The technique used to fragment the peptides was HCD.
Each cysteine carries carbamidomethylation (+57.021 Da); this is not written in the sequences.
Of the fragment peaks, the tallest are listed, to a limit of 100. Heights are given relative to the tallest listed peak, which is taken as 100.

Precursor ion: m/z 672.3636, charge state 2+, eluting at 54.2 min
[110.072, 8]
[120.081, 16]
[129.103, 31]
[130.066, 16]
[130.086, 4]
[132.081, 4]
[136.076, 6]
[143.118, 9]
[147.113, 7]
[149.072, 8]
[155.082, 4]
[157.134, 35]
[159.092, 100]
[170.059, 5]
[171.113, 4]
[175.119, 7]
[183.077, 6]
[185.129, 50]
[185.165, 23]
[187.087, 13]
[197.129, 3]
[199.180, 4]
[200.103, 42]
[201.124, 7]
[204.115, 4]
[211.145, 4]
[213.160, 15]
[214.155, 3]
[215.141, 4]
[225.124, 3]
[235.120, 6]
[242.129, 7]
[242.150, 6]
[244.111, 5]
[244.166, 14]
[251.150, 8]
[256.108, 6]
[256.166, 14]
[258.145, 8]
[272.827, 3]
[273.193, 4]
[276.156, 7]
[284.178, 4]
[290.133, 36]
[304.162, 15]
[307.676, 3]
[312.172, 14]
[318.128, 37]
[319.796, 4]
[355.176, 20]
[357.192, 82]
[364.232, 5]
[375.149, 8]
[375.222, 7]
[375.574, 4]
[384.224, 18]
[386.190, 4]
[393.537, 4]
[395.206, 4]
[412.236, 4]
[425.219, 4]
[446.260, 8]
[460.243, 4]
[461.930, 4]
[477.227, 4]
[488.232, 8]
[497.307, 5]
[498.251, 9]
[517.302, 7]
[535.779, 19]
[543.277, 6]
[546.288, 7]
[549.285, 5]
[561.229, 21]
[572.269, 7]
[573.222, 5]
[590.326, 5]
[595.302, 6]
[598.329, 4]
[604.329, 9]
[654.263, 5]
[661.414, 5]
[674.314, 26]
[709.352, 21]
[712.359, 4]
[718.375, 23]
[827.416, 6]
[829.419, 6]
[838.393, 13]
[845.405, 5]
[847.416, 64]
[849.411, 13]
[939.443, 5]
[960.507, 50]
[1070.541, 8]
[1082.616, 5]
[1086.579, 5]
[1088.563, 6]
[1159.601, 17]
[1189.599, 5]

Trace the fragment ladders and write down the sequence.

Precursor neutral mass is 1342.713 Da (m/z 672.3636, charge state 2+).

Start at 19.018 (water plus a proton) and follow the y series from the C-terminus:
y1 147.113: +128.095 = K
y2 276.156: +129.043 = E
y3 375.222: +99.066 = V
y4 446.260: +71.038 = A
y5 517.302: +71.042 = A
y6 604.329: +87.027 = S
y7 718.375: +114.046 = N
y8 847.416: +129.041 = E
y9 960.507: +113.091 = L/I
y10 1088.563: +128.056 = Q
y11 1159.601: +71.038 = A
Between the last y ion and the whole peptide (MH+): 184.12 = a gap (could be A + L/I, in either order)

b series | from N-terminus | start H+ (1.007):
b2 185.129: +184.122 = a gap (could be A + L/I, in either order)
b3 256.166: +71.037 = A
b4 384.224: +128.058 = Q
b5 497.307: +113.083 = L/I
b? 827.416: +330.109 = a gap, left open

Partial sequence: <gap 184.122>AQLENSAAVEK. L is written for L/I.

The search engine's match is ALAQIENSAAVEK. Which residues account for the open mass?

184.122 = AL (calculated 184.121)
The whole peptide comes to 1342.709 Da, against 1342.713 measured.

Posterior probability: 99%
Fragment ions: {"847.416": "y(8)", "960.507": "y(9)", "185.129": "b(2)", "157.134": "a(2)", "129.103": "y(1)-H2O", "718.375": "y(7)", "535.779": "y(10)-H2O^2", "384.224": "b(4)", "1159.601": "y(11)", "256.166": "b(3)", "604.329": "y(6)", "258.145": "y(2)-H2O", "446.260": "y(4)", "1070.541": "y(10)-H2O", "375.222": "y(3)", "517.302": "y(5)", "147.113": "y(1)", "276.156": "y(2)", "1088.563": "y(10)", "827.416": "b(8)", "242.150": "internal-AAV", "829.419": "y(8)-H2O", "497.307": "b(5)", "130.086": "y(1)-NH3"}